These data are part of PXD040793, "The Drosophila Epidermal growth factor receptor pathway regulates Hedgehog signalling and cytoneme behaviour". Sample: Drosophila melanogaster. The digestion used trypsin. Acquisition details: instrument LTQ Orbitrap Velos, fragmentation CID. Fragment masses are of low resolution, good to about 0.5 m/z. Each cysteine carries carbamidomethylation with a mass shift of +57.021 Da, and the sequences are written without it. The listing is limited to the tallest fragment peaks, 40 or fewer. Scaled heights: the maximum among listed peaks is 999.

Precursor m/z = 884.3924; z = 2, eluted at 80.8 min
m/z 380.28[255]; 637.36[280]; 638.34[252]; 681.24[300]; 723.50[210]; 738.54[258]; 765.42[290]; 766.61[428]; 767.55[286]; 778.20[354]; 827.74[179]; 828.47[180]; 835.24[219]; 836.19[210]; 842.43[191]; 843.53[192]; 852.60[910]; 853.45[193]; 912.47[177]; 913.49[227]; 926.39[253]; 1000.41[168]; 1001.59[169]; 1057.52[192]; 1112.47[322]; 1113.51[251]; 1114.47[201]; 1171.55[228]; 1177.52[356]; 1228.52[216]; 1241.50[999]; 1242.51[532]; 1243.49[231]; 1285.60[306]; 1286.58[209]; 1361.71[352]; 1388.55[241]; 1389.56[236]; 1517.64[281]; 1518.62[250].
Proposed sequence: LHEFPAFGM[+15.9949]VQCCR (confidence 0.90)
Modified residues: oxidation on M9 | Explained intensity: 30% | Backbone bonds with an ion: 5 of 13 | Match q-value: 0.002 | From protein: GH20802p (Dmel\CG2233, Q9W3L4) | Protein's organism: Drosophila melanogaster | Measured neutral mass: 1766.770 Da | Order not shown by the fragments: L1-H2, P5-F7, G8-Q11, C12-R14
Peak assignments:
380.28 b3
637.36 b11^2
842.43 b7
926.39 y7
1241.50 y10
1242.51 y10+i
1388.55 y11
1389.56 y11+i
1517.64 y12
1518.62 y12+i